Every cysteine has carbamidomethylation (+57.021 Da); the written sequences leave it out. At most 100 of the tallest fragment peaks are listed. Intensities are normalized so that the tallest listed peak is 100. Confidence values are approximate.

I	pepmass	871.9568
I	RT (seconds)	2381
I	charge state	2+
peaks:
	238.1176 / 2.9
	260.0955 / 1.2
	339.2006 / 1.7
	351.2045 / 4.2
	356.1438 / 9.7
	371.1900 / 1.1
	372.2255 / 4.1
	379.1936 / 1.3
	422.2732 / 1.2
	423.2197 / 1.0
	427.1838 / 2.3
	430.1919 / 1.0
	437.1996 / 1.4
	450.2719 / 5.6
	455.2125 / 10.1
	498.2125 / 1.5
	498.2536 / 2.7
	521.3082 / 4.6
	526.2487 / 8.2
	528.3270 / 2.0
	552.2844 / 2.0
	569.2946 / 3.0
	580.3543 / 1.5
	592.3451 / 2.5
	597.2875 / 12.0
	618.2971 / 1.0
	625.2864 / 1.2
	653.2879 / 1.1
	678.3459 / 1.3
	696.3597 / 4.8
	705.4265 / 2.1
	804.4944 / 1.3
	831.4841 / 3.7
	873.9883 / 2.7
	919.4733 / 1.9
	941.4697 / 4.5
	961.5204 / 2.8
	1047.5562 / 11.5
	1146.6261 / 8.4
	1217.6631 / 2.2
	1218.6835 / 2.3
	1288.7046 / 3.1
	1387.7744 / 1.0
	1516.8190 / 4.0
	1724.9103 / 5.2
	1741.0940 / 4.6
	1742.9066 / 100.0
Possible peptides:
1. PEEVAAVSEGFVRPGAK - high
Chemical formula: C77H123N21O25
Calculated mass: 1741.8999 Da
Precursor error: -0.5 ppm
Explained intensity: 75%
Cleavages seen: 9 of 16
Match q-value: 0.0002
Protein: 33 kDa chaperonin (hslO, B8GYL6)
Residues: 104-120
Taxon: Caulobacter vibrioides
Observed mass: 1741.899 Da
Specificity: one end was not made by the enzyme
Interpreted peaks: 356.1438: b3; 371.1900: internal EVAA; 372.2255: y4; 437.1996: b4-H2O; 455.2125: b4; 498.2536: a5; 526.2487: b5; 528.3270: y5; 569.2946: a6; 597.2875: b6; 678.3459: b7-H2O; 696.3597: b7; 831.4841: y8; 1047.5562: y10; 1146.6261: y11; 1217.6631: y12; 1288.7046: y13; 1387.7744: y14; 1516.8190: y15; 1742.9066: precursor

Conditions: The sample was obtained from Caulobacter vibrioides NA1000. Conditions of this sample: strain: NA1000; material: whole cells. Enzyme: trypsin. Mass spectrometer used: timsTOF Pro.